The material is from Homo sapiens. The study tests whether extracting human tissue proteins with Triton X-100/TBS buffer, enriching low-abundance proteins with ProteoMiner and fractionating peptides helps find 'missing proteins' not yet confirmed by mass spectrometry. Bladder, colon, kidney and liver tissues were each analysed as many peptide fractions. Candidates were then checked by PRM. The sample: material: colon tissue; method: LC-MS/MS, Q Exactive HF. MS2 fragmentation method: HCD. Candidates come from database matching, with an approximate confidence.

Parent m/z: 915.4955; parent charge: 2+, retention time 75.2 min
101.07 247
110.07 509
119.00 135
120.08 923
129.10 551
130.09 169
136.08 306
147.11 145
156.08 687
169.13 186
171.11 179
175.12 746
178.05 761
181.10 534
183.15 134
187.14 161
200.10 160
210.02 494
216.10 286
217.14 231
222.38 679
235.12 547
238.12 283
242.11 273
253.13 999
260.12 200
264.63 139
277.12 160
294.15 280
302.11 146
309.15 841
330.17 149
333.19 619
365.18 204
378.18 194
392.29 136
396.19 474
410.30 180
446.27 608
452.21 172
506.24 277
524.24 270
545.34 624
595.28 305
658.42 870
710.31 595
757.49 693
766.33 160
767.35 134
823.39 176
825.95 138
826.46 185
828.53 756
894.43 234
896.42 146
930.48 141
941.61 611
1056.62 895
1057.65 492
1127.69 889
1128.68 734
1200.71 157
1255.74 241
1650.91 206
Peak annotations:
175.12,y1 +R
333.19,y3 +SA
446.27,y4 +I
545.34,y5 +V
658.42,y6 +L
757.49,y7 +V
828.53,y8 +A
941.61,y9 +L
1056.62,y10 +D
1127.69,y11 +A
1255.74,y12 +Q
216.10,internal-GAS
101.07,immonium Q
Rank 1: [+42.0106]-M[+15.9949]IGGASQADLAVLVISAR
ID confidence: 99%
Modifications: acetylation on the N-terminus and oxidation on M1 | Molecular formula: C78H136N22O26S | Calculated monoisotopic mass: 1828.9717 Da | Backbone bonds with an ion: 11 of 17 | Stretches of unproven order: M1-S6, S16-A17